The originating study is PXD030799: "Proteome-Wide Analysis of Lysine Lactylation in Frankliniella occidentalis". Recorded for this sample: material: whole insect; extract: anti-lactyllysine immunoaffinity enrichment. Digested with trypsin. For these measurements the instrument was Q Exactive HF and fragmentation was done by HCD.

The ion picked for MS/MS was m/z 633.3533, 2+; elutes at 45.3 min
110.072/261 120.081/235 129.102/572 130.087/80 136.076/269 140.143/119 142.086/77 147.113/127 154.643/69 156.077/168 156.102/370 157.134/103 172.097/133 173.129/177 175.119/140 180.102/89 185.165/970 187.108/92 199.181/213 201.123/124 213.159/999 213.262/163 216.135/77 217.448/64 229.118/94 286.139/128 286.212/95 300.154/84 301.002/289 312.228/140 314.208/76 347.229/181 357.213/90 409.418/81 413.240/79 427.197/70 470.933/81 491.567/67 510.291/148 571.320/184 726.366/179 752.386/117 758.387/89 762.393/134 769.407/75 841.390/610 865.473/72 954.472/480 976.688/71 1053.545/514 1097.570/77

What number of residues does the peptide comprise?
It contains 10 residues.

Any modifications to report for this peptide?
Yes, this peptide carries lactylation on K9.

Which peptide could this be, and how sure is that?
1) VLVLDTDYK(+72.02)K (confidence 90%)

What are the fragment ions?
y1: 147.113
y2: 347.229
y3: 510.291
y5: 726.366
y6: 841.390
y7: 954.472
y8: 1053.545
b2: 213.159
b3: 312.228
y1-H2O: 129.102
y1-NH3: 130.087
a2: 185.165
int. LD-CO: 201.123
int. LD: 229.118
imm. Y: 136.076